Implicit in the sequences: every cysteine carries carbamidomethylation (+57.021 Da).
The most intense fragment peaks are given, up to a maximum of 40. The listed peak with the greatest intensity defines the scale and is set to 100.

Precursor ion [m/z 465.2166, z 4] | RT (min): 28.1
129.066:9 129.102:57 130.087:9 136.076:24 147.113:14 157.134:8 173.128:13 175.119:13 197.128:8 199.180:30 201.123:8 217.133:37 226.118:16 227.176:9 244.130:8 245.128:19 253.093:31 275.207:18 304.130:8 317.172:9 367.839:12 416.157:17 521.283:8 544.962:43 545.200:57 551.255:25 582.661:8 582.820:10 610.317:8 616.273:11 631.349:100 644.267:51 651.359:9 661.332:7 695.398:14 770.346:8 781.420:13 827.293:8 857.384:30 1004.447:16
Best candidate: DHYEVIPFSCGYDKK, 0.99
Modified residues: only the fixed ones
Chemical formula: C84H120N20O26S
Calculated mass: 1856.8403 Da
Error: -1.6 ppm
Share of listed intensity explained: 48%
Protein: CUB and zona pellucida-like domain-containing protein 1 (PMEA_00024742, A0AAU9XKK1)
Protein positions: 241-255
Residues whose order the peaks leave open: D1-H2, G11-D13
Annotation: y1-H2O at 129.102 | y1-NH3 at 130.087 | Imm-Y at 136.076 | y1 at 147.113 | b2 at 253.093 | y2 at 275.207 | y9+++ at 367.839 | b3 at 416.157 | b4 at 545.200 | y9++ at 551.255 | y5 at 610.317 | a5 at 616.273 | b5 at 644.267 | y6 at 770.346 | y7 at 857.384 | y8 at 1004.447

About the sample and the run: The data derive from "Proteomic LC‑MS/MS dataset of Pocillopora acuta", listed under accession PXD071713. Sample source (organism): Pocillopora acuta. The sample: material: whole larvae (pool of 10); time: planula larva. Protein cleavage by trypsin. For these measurements the instrument was Q Exactive HF and fragmentation was done by HCD.